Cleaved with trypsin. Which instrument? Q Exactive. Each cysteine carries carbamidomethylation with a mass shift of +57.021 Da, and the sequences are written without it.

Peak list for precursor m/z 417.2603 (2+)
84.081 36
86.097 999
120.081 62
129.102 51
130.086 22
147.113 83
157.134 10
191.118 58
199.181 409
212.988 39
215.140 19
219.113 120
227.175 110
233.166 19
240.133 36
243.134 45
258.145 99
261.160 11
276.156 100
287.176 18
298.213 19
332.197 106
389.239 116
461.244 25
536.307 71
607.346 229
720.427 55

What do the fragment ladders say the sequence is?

Precursor record: m/z 417.2603 | charge 2+ | neutral mass 832.506 Da.

y series | from C-terminus | start H2O + H+ (19.018):
y1 147.113: +128.095 = K
y2 276.156: +129.043 = E
y3 389.239: +113.083 = L/I
y4 536.307: +147.068 = F
y5 607.346: +71.039 = A
y6 720.427: +113.081 = L/I
Last y ion to whole peptide (MH+): 113.09 = L/I

b ions: N-terminus first, starting mass one proton (1.007):
b2 227.175: +226.168 = tentatively L/I + L/I
b3 298.213: +71.038 = A

Sequence matched: LLAFLEK (theoretical mass 832.506 Da). The ladders do not distinguish L from I.

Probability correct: 99%
What each peak is: imm K-NH3 (84.08) | imm L/I (86.10) | imm F (120.08) | y1-H2O (129.10) | y1-NH3 (130.09) | y1 (147.11) | internal AF-CO (191.12) | a2 (199.18) | internal LE-CO (215.14) | internal AF (219.11) | b2 (227.18) | internal FL-CO (233.17) | internal LE (243.13) | y2-H2O (258.15) | internal FL (261.16) | y2 (276.16) | b3 (298.21) | internal LAF (332.20) | y3 (389.24) | y4 (536.31) | y5 (607.35) | y6 (720.43)